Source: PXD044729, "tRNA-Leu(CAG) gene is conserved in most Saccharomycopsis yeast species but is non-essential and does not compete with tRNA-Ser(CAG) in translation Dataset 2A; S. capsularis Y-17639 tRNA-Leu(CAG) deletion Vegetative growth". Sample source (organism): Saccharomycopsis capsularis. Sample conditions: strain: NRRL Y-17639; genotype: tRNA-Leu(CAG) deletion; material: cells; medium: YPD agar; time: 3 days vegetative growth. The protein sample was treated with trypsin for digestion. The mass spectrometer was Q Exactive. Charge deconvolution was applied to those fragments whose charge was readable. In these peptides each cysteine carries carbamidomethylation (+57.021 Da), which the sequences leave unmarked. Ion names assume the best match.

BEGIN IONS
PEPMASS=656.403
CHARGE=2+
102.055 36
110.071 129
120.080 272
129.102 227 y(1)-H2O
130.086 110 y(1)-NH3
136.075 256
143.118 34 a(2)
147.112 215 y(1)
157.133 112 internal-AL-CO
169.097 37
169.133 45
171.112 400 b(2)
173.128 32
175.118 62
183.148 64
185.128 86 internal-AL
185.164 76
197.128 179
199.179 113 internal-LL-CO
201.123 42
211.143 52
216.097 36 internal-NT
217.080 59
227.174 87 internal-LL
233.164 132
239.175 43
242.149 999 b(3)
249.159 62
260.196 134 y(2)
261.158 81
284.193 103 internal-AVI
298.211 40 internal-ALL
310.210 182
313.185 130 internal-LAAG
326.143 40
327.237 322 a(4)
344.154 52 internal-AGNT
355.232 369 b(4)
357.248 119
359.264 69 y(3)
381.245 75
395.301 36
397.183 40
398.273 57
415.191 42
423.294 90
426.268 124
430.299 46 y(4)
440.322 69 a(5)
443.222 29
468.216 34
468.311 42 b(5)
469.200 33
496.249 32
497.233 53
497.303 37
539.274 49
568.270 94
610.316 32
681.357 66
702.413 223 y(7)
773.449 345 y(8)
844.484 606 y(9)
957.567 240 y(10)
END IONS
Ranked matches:
1. LGALLAAGNTAVIK 99%
Monoisotopic mass: 1310.7922 Da; Share of listed intensity explained: 64%; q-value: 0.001; Protein: Succinate-semialdehyde dehydrogenase (DASC09_010350, A0AAV5QH55); Residues: 201-214; Order taken from the database: L1-G2, G8-T10